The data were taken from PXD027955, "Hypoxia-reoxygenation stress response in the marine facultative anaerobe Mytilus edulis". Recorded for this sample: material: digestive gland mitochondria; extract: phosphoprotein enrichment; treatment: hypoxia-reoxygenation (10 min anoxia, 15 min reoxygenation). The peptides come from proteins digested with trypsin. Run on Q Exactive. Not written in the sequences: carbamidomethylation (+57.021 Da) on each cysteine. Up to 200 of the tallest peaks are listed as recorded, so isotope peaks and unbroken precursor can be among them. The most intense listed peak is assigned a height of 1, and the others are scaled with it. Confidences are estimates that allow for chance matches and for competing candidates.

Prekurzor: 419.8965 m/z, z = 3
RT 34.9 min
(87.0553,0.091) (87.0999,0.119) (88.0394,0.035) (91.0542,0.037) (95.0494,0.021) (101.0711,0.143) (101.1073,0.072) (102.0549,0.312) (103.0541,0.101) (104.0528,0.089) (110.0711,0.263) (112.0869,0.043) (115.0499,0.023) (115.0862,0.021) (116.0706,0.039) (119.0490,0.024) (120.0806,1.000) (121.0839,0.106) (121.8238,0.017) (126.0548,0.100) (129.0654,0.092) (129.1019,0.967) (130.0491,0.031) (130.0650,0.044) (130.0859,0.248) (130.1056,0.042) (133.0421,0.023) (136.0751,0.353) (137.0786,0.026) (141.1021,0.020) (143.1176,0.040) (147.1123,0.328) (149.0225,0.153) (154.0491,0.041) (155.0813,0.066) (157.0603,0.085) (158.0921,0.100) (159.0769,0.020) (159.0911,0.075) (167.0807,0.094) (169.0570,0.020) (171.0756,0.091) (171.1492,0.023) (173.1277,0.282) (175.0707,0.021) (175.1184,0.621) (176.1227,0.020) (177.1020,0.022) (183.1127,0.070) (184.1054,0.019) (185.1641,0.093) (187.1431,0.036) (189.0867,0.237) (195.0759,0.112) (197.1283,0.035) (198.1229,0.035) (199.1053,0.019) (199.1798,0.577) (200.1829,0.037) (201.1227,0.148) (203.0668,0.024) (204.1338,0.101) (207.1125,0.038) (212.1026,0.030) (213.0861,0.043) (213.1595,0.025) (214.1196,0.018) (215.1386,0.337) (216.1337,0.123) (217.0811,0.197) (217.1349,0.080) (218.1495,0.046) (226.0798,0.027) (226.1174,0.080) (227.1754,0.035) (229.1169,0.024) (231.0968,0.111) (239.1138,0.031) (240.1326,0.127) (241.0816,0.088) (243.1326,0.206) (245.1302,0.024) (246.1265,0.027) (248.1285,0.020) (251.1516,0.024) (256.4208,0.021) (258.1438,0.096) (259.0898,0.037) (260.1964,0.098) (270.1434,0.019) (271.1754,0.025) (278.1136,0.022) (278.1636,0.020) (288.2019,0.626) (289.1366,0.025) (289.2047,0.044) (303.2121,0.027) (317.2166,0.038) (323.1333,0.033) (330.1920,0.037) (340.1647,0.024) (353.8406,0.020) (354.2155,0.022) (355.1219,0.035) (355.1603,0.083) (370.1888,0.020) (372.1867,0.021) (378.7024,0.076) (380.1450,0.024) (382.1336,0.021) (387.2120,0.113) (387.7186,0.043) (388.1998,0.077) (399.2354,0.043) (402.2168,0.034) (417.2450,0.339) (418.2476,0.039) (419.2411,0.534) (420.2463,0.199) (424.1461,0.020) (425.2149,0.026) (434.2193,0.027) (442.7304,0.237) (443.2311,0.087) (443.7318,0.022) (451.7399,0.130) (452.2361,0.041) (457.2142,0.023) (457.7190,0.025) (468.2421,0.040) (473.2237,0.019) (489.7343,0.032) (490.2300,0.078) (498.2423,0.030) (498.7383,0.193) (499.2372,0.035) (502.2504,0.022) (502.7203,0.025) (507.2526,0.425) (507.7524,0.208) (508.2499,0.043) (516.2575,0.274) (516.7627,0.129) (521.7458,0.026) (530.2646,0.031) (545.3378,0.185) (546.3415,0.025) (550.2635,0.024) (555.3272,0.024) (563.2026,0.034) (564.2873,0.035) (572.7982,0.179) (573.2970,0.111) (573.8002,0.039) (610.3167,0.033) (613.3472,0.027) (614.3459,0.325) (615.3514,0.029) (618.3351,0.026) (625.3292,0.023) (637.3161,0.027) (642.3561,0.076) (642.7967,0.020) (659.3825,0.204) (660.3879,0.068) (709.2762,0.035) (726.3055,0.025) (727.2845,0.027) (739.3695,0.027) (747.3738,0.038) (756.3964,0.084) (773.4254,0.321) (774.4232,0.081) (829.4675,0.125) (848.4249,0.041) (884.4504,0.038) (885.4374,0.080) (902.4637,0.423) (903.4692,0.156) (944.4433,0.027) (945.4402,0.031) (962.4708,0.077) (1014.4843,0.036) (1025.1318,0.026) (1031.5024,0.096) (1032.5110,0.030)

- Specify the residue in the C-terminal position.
  Arginine, symbol R.

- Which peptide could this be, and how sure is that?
  LLEENNKELR - secure, 99%

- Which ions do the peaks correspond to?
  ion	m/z
imm. N	87.06
imm. K	101.11
imm. E	102.05
imm. R-NH3	112.09
y1-NH3	158.09
y1	175.12
y1 isotope	176.12
a2	199.18
a2 isotope	200.18
b2	227.18
y2-NH3	271.18
y2	288.20
y2 isotope	289.20
y5^2+	330.19
internal-NKE	372.19
y6-NH3^2+	378.70
y6^2+	387.21
y3-H2O	399.24
y3	417.25
y3 isotope	418.25
y7-H2O^2+	442.73
y7-H2O^2+ isotope	443.23
y7-H2O^2+ 2nd isotope	443.73
y7^2+	451.74
y8-H2O^2+	507.25
y8-H2O^2+ isotope	507.75
y8-H2O^2+ 2nd isotope	508.25
y8^2+	516.26
y8^2+ isotope	516.76
y4	545.34
y4 isotope	546.34
y9-NH3^2+	564.29
y9^2+	572.80
y9^2+ isotope	573.30
y9^2+ 2nd isotope	573.80
y5-NH3	642.36
y5	659.38
y5 isotope	660.39
y6-NH3	756.40
y6	773.43
y6 isotope	774.42
y7-H2O	884.45
y7-NH3	885.44
y7	902.46
y7 isotope	903.47
y8-NH3	1014.48
y8	1031.50
y8 isotope	1032.51

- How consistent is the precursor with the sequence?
  Using the theoretical m/z of 419.8981, one obtains an error of -3.8 ppm.